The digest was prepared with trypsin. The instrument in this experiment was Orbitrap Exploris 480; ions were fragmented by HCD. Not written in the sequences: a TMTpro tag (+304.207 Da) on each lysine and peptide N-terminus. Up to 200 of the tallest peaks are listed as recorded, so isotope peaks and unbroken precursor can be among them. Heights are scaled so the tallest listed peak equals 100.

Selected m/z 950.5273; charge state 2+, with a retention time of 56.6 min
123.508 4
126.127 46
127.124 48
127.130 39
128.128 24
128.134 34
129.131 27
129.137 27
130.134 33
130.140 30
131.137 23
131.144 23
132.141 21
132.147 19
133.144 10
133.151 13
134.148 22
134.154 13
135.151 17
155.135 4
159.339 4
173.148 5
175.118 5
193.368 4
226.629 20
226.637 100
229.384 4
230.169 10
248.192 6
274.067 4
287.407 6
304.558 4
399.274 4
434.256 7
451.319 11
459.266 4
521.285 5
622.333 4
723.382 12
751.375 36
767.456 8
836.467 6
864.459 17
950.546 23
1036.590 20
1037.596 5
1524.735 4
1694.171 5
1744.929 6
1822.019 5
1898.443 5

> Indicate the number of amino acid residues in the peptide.
The peptide is 12 residues long.

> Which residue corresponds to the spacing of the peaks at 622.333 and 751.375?
It works out to 129.042, which fits glutamate (E) (residue mass 129.043).

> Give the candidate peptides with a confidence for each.
ESTEIPTATSQK (confidence 99%)

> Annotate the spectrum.
tag reporter: 126.127
tag reporter: 127.124
tag reporter: 127.130
tag reporter: 128.128
tag reporter: 128.134
tag reporter: 129.131
tag reporter: 129.137
tag reporter: 130.134
tag reporter: 130.140
tag reporter: 131.137
tag reporter: 131.144
tag reporter: 132.141
tag reporter: 132.147
tag reporter: 133.144
tag reporter: 133.151
tag reporter: 134.148
tag reporter: 134.154
tag reporter: 135.151
b1+: 434.256
y1+: 451.319
b2+: 521.285
b3+: 622.333
a4+: 723.382
b4+: 751.375
y4+: 767.456
a5+: 836.467
b5+: 864.459
y7+: 1036.590
y7+ isotope: 1037.596

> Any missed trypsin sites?
The peptide contains none.